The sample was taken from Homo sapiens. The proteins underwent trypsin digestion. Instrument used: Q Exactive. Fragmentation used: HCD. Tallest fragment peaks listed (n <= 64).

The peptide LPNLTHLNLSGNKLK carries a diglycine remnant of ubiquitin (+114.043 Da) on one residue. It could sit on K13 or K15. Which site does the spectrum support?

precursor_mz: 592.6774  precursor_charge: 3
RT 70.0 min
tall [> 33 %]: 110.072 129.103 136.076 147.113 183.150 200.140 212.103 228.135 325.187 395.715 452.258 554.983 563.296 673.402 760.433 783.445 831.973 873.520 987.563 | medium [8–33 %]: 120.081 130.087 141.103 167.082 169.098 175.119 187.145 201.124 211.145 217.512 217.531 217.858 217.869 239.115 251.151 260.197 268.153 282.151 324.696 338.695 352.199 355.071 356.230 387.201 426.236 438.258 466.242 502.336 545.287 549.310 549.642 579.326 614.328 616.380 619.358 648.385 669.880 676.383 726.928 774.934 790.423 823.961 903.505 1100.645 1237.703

The modification lies on K13, hence LPNLTHLNLSGNK(+114.04)LK. Fits K13, not K15: y1 at 147.113 and y2 at 260.197.

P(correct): 0.99
Matched peaks: {"760.433": "y6", "110.072": "immonium H", "212.103": "int(PN)", "987.563": "y8", "673.402": "y5", "183.150": "a2", "129.103": "y1-H2O", "452.258": "b8++", "563.296": "int(PNLTH)", "873.520": "y7", "147.113": "y1", "783.445": "y13++", "554.983": "y14+++", "228.135": "int(NL)", "200.140": "int(NL-CO)", "325.187": "b3", "831.973": "y14++", "619.358": "y10++", "130.087": "y1-NH3", "260.197": "y2", "774.934": "y13-NH3++", "676.383": "b6", "1100.645": "y9", "251.151": "int(HL)", "669.880": "y11++", "211.145": "b2", "239.115": "int(TH)", "466.242": "int(NLTH)", "502.336": "y3", "616.380": "y4", "352.199": "int(LTH)", "338.695": "b6++", "201.124": "int(LS)", "1237.703": "y10", "426.236": "int(PNLT)", "648.385": "a6", "356.230": "int(K(+114.04)L)", "903.505": "b8"}